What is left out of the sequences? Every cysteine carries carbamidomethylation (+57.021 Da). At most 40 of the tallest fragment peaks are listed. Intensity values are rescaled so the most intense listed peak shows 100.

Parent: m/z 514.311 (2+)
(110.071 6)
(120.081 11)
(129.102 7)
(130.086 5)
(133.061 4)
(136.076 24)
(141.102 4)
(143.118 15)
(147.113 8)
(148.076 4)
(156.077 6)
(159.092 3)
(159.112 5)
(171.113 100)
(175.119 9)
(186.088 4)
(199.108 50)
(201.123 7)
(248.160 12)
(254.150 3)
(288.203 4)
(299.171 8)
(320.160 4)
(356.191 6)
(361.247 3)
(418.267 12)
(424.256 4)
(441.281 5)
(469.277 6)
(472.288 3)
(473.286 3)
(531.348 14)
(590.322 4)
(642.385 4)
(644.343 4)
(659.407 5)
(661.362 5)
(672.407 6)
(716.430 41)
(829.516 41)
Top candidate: unknown
Precursor neutral mass: 1026.607 Da

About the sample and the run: organism=Homo sapiens. Protease used: trypsin. Fragmentation: HCD; instrument: Orbitrap Exploris 480.